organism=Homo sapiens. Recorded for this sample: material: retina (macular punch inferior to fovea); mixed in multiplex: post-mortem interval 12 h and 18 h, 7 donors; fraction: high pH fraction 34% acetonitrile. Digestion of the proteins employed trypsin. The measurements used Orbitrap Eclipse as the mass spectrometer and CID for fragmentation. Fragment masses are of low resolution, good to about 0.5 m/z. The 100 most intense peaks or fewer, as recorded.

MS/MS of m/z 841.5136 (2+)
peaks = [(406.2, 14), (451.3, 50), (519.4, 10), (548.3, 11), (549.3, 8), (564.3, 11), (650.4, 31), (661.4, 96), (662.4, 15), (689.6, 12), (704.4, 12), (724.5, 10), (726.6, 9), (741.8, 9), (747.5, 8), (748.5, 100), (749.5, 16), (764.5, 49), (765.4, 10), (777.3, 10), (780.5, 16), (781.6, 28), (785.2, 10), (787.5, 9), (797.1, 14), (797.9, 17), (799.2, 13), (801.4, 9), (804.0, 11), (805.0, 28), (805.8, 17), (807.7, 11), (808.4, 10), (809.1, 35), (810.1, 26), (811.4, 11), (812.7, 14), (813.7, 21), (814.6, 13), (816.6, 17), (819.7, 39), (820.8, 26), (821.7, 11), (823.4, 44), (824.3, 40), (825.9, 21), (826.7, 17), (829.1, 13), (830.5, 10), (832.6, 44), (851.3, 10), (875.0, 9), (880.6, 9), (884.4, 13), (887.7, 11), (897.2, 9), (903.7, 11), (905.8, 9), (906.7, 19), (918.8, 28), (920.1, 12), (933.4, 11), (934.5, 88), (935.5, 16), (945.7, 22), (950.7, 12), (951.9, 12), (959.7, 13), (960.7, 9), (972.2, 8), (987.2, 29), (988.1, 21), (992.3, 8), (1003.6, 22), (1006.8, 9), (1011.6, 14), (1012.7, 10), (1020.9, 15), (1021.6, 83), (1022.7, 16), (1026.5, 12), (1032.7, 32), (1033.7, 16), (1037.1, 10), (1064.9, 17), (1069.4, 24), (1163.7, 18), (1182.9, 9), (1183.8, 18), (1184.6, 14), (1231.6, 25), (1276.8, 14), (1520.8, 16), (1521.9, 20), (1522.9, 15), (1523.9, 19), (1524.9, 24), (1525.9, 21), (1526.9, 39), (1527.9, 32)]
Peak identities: y1 +K[+304.2071] at 451.3, y2 +L at 564.3, y3 +P at 661.4, y4 +S at 748.5, y7 +NAV at 1032.7, y8 +M at 1163.7, y9 +L at 1276.8, b1 +[+304.2071]-T at 406.2, b2 +L at 519.4, b3 +M at 650.4, b4 +N at 764.5, b6 +AV at 934.5, b7 +S at 1021.6, b9 +PL at 1231.6, b4-NH3 at 747.5, b7-H2O at 1003.6, p-H2O^2 at 832.6, y3 isotope at 662.4, y4 isotope at 749.5, b4 isotope at 765.4, b6 isotope at 935.5, b7 isotope at 1022.7, y7 isotope at 1033.7
Best match: [+304.2071]-TLMNAVSPLK[+304.2071] - high
Modifications: a TMTpro tag on the N-terminus and a TMTpro tag on K10 | Molecular formula: C63[13C]14H134N14[15N]4O20S | Theoretical neutral mass: 1681.0094 Da | Intensity explained: 39% | Bonds covered: 8 of 9 | Protein: WASH complex subunit 5 (WASHC5, Q12768) | Location: 911-920 | Stretches of unproven order: A5-V6